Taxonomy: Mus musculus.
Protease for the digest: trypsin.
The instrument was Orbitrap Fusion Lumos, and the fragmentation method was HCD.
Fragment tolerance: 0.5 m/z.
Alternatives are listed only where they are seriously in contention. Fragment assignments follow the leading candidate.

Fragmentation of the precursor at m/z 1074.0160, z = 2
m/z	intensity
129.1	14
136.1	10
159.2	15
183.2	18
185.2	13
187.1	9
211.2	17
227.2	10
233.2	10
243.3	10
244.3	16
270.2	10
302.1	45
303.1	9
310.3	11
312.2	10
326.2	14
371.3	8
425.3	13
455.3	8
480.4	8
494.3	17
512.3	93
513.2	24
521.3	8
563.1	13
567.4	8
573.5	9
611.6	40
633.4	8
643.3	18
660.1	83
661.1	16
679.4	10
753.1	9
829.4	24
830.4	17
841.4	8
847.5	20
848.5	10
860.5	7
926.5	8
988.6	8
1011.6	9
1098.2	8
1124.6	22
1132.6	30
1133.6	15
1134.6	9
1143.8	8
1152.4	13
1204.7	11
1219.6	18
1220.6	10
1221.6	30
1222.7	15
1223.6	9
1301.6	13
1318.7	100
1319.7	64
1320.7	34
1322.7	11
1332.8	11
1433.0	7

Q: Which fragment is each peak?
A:
244.3,y2
573.5,y5
1124.6,y10
563.1,y10^2
1221.6,y11
611.6,y11^2
1318.7,y12
660.1,y12^2
753.1,y13^2
211.2,b2
326.2,b3
455.3,b4
512.3,b5
643.3,b6
829.4,b7
926.5,b8
129.1,y1-H2O
227.2,y2-NH3
494.3,b5-H2O
183.2,a2
159.2,W immonium
513.2,b5 M+1
1222.7,y11 M+1
1319.7,y12 M+1

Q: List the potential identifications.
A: (-17.03)-QVDEGMWPPPNNLLNQSPK
Posterior probability: 0.99